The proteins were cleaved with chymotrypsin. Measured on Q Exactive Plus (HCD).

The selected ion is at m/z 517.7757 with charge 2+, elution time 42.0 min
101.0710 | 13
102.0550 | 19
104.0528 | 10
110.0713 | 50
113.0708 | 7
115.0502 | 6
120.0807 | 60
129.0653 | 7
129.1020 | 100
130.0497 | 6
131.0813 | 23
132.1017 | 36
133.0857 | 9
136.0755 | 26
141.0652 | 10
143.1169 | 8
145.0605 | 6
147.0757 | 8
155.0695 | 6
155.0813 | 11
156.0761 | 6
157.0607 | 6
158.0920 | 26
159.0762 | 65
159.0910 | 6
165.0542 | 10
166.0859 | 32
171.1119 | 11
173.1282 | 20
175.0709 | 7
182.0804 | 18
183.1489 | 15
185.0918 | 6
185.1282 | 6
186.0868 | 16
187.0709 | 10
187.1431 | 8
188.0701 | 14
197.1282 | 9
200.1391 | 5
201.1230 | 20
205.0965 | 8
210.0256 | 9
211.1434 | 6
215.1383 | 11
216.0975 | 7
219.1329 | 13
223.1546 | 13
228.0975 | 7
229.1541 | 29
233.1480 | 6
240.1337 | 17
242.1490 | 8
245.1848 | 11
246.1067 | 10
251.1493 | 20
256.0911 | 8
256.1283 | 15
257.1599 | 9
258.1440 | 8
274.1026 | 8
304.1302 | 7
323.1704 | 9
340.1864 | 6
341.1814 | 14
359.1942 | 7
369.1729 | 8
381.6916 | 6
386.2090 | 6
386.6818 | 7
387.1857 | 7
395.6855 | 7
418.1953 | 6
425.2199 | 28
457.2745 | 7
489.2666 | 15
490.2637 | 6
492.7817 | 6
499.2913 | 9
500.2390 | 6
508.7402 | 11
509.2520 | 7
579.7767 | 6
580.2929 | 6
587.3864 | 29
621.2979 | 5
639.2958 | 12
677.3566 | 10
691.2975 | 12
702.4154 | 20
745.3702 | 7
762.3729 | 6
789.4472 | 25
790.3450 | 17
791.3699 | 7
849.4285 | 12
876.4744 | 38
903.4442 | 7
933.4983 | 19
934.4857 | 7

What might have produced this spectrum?
TGSSDSRVIL
Certainty: 0.99

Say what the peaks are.
132.1017 = y1, 245.1848 = y2, 587.3864 = y5, 702.4154 = y6, 789.4472 = y7, 876.4744 = y8, 933.4983 = y9, 159.0762 = b2, 246.1067 = b3, 691.2975 = b7, 395.6855 = b8^2+, 903.4442 = b9, 141.0652 = b2-H2O, 228.0975 = b3-H2O, 386.6818 = b8-H2O^2+, 131.0813 = a2

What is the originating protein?
EARP and GARP complex-interacting protein 1 (EIPR1, Q53HC9), residues 290 to 299.

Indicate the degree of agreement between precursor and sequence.
Calculated m/z 517.7775 implies an error of -3.4 ppm.

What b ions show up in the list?
b2, b3, b7, b8 and b9.

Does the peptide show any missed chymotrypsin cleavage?
It has none.